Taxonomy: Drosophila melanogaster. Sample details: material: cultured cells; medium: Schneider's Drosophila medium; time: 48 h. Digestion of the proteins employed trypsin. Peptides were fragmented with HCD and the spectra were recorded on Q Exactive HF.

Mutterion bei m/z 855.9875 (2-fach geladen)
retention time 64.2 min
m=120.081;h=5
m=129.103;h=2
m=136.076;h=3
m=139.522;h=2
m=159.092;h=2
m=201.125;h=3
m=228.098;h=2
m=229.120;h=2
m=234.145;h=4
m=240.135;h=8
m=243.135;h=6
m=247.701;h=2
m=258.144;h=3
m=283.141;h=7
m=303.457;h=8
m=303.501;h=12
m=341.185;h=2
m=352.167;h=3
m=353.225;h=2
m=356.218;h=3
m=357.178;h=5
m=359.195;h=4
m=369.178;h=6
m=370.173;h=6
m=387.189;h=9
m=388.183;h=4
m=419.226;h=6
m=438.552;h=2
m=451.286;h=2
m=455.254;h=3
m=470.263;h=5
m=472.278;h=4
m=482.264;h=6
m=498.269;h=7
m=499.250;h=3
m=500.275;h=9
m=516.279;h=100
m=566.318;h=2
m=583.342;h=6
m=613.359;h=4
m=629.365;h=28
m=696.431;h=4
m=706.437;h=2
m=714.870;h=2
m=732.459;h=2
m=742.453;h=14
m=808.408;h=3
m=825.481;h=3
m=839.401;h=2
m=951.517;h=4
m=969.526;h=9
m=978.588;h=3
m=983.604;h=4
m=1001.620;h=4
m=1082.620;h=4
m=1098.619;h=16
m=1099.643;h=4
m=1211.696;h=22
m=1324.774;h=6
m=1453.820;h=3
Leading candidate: GSLEILDQLLLPGQSK - firm, 99%
Calculated mass: 1709.9564 Da | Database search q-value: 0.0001 | Protein match: Methylthioribose-1-phosphate isomerase (CG11334, Q9V9X4) | Location: 11-26 | Taxon: Drosophila melanogaster
Peaks accounted for: y2+ (234.15) | y4+ (419.23) | y5+ (516.28) | y6+ (629.37) | y7+ (742.45) | y9+ (983.60) | y10+ (1098.62) | y11+ (1211.70) | y12+ (1324.77) | y13+ (1453.82) | b3+ (258.14) | b4+ (387.19) | b5+ (500.28) | b6+ (613.36) | b9+ (969.53) | b10+ (1082.62) | y1-H2O+ (129.10) | y5-H2O+ (498.27) | y5-NH3+ (499.25) | b3-H2O+ (240.14) | b4-H2O+ (369.18) | b5-H2O+ (482.26) | b8-NH3+ (839.40) | b9-H2O+ (951.52) | a4+ (359.20) | a5+ (472.28) | internal-SL (201.13) | internal-LD (229.12) | internal-LE (243.14) | internal-PGQ (283.14) | internal-LEI (356.22) | internal-LDQ (357.18) | internal-PGQS (370.17) | internal-ILDQ (470.26)